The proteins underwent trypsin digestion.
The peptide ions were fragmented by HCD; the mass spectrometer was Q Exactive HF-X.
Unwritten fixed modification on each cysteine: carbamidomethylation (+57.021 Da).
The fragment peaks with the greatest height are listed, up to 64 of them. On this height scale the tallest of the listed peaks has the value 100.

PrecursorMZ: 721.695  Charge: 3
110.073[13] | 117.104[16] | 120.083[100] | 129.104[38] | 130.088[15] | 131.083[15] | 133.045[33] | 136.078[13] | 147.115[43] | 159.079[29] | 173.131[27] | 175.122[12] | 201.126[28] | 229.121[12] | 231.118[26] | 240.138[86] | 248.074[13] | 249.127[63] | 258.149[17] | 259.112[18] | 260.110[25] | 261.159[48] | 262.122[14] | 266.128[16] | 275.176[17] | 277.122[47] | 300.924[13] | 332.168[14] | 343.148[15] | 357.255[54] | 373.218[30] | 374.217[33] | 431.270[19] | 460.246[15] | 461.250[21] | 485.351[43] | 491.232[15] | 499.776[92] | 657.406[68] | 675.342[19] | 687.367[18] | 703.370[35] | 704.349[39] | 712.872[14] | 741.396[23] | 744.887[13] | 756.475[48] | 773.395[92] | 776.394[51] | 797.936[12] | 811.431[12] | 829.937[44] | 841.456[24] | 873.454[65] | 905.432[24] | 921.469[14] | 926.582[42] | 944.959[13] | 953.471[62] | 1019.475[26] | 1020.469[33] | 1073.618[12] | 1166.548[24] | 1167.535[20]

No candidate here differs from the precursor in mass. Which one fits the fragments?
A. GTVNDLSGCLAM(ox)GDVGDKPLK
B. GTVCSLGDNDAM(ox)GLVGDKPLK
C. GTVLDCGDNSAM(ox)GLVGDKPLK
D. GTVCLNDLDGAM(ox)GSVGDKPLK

B, GTVCSLGDNDAM(ox)GLVGDKPLK. In terms of matched b and y ions, the counts are 8 for A, 14 for B, 10 for C and 9 for D.

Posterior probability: 99%
Ions assigned: 129.104 is y1-H2O, 130.088 is y1-NH3, 131.083 is a2, 133.045 is imm(C(cam)), 147.115 is y1, 159.079 is b2, 240.138 is b3-H2O, 258.149 is b3, 357.255 is y3, 485.351 is y4, 657.406 is y6, 687.367 is y13²⁺, 741.396 is y15-CH4SO²⁺, 744.887 is y14²⁺, 756.475 is y7, 773.395 is y15²⁺, 797.936 is y16-CH4SO²⁺, 829.937 is y16²⁺, 841.456 is y17-CH4SO²⁺, 873.454 is y17²⁺, 921.469 is y18-CH4SO²⁺, 926.582 is y9, 944.959 is y18-NH3²⁺, 953.471 is y18²⁺, 1073.618 is y10